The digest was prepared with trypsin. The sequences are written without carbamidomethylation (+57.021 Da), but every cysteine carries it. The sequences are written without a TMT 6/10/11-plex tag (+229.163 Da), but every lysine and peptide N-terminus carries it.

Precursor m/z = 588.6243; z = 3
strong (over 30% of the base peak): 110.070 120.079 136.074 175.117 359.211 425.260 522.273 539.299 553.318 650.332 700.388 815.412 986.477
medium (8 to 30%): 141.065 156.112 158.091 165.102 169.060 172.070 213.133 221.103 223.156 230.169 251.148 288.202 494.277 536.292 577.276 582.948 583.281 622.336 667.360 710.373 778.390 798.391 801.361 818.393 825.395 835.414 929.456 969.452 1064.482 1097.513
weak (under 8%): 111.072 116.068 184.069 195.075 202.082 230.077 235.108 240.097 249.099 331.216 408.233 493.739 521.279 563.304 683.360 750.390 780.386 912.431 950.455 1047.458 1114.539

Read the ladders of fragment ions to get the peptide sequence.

Precursor m/z 588.6243 at 3+ works out to 1762.851 Da neutral mass.

From the C-terminus, the y series, with water plus one proton (19.018) as its origin:
y1 175.117: +156.099 = R
y2 288.202: +113.085 = L/I
y3 425.260: +137.058 = H
y4 553.318: +128.058 = Q
y5 700.388: +147.070 = F
y6 815.412: +115.024 = D
y7 929.456: +114.044 = N
y8 986.477: +57.021 = G
y9 1114.539: +128.062 = Q
From: last y ion; to: whole peptide (MH+); difference: 649.32 = unidentified residues

We read the b series from the N-terminus, starting from a proton (1.007):
b1 359.211: +358.204 = E with the terminal +229.16
b2 522.273: +163.062 = Y
b3 650.332: +128.059 = Q
b4 778.390: +128.058 = Q
b5 835.414: +57.024 = G
b7 1064.482: +229.068 = a gap (could be D + N, in either order)

The matching peptide is EYQQGNDFQHIR; 1762.859 Da is its calculated mass. Telling L from I takes more than these masses.

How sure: firm, 99%
Interpreted peaks:
- y1, 175.12
- y2, 288.20
- y3, 425.26
- y3++, 213.13
- y4, 553.32
- y5, 700.39
- y6, 815.41
- y7, 929.46
- y8, 986.48
- y8++, 493.74
- y9, 1114.54
- b1, 359.21
- b2, 522.27
- b3, 650.33
- b4, 778.39
- b5, 835.41
- b7, 1064.48
- y1-NH3, 158.09
- y3-NH3, 408.23
- y4-NH3, 536.29
- y5-NH3, 683.36
- y6-NH3, 798.39
- y7-NH3, 912.43
- y8-NH3, 969.45
- y9-NH3, 1097.51
- b5-NH3, 818.39
- b7-NH3, 1047.46
- a1, 331.22
- a2, 494.28
- a3, 622.34
- a4, 750.39
- parent-NH3+++, 582.95
- int(GN), 172.07
- int(ND-CO), 202.08
- int(HI-CO), 223.16
- int(ND), 230.08
- int(HI), 251.15
- immonium H, 110.07
- immonium F, 120.08
- immonium Y, 136.07
- tag ion, 230.17
- immonium H M+1, 111.07
- parent-NH3+++ M+1, 583.28